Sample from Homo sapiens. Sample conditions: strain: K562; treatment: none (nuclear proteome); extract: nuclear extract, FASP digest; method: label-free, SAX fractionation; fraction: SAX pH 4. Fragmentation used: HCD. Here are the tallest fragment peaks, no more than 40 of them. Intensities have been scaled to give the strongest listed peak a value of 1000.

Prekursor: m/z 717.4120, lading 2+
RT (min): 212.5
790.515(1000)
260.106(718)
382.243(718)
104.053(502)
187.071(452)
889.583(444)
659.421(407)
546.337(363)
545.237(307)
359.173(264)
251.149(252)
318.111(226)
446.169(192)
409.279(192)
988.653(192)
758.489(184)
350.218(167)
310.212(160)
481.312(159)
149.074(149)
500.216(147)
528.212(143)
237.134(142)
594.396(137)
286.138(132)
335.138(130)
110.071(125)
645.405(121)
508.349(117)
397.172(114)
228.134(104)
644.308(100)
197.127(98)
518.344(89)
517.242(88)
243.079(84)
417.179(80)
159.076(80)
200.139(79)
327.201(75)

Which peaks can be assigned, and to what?
382.243 y3 +HLL | 481.312 y4 +V | 594.396 y5 +L | 790.515 y7 +PV | 889.583 y8 +V | 988.653 y9 +V | 187.071 b2 +GE | 318.111 b3 +M | 446.169 b4 +Q | 545.237 b5 +V | 644.308 b6 +V | 528.212 b5-NH3 | 159.076 a2 | 517.242 a5 | 197.127 internal-VP | 200.139 internal-QV-CO | 228.134 internal-QV | 237.134 internal-VH | 251.149 internal-HL | 260.106 internal-MQ | 310.212 internal-PVL | 327.201 internal-QVV | 350.218 internal-LVH | 359.173 internal-MQV | 409.279 internal-VPVL | 546.337 internal-PVLVH | 659.421 internal-PVLVHL | 104.053 imm. M | 110.071 imm. H

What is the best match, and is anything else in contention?
GEMQVVPVLVHLL, probability 0.99